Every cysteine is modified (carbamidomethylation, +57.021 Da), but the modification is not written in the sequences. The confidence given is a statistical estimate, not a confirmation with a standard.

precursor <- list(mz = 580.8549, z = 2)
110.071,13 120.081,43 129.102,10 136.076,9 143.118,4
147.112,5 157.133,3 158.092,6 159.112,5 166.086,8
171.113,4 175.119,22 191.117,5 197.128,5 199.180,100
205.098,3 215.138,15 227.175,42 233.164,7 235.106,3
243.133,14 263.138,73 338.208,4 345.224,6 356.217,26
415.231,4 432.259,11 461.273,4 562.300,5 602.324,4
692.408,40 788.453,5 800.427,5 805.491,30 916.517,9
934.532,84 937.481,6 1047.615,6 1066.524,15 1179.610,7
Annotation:
- y1, 175.119
- y3, 345.224
- y4, 432.259
- y6, 692.408
- y7, 805.491
- y8, 934.532
- y9, 1047.615
- b2, 227.175
- b3, 356.217
- y1-NH3, 158.092
- y4-NH3, 415.231
- y5-NH3, 562.300
- y8-H2O, 916.517
- b3-H2O, 338.208
- a2, 199.180
- GL-CO internal, 143.118
- GL internal, 171.113
- IE-CO internal, 215.138
- FS internal, 235.106
- IE internal, 243.133
- ILFS internal, 461.273
- immonium F, 120.081
Ranking:
* LIEILFSGLR [secure]
Elemental formula: C55H93N13O14
Mass error: -1.1 ppm
Intensity explained: 72%
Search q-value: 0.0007
Protein: Uncharacterized protein LOC118279006 (LOC118279006, A0A9R0F3W3)
Location: 2101-2110
Order not shown by the fragments: L5-F6, G8-L9

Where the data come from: The study's record names Spodoptera frugiperda and Trichoplusia ni. Protease for the digest: trypsin. Fragment m/z values are singly charged equivalents where a charge could be assigned, and as recorded otherwise.